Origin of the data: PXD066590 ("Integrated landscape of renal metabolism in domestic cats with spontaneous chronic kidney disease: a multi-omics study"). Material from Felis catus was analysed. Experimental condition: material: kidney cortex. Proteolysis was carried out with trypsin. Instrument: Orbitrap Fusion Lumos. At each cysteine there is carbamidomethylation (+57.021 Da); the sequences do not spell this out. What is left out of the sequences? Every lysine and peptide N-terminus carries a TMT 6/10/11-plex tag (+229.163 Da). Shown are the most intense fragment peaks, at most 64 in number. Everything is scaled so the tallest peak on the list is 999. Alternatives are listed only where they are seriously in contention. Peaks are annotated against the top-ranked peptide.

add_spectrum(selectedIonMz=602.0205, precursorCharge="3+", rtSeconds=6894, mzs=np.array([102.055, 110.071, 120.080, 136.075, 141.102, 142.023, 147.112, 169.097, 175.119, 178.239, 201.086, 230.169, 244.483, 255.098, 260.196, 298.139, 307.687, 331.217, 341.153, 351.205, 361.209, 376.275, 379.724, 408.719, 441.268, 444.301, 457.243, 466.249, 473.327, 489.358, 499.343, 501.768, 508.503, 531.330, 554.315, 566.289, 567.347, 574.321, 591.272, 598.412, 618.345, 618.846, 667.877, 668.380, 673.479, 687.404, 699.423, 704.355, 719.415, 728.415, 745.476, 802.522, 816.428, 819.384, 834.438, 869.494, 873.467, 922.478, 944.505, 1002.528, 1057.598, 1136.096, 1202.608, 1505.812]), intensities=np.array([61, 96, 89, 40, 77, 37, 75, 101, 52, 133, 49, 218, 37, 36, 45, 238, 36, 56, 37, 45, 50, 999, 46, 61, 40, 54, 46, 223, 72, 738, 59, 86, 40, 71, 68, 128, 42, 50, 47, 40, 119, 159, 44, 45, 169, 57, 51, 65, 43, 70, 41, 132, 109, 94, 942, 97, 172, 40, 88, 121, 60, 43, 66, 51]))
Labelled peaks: 376.275 is y1 +K | 489.358 is y2 +I | 673.479 is y4 +AL | 802.522 is y5 +E | 331.217 is b1 +T | 444.301 is b2 +I | 531.330 is b3 +S | 719.415 is b5 +TS | 834.438 is b6 +D | 1002.528 is b8 +PA | 1202.608 is b10 +EA | 728.415 is y12-18^2 | 816.428 is b6-18 | 141.102 is int. PA-28 | 169.097 is int. PA | 201.086 is int. AE | 298.139 is int. PAE | 102.055 is immonium E | 230.169 is intact tag
ID: TISTSDPAEALIK
Chance of being right: 99%
PTMs: only the fixed ones
Theoretical neutral mass: 1803.0395 Da
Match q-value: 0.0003
Organism: Felis catus
Residues whose order the peaks leave open: T4-S5, P7-A8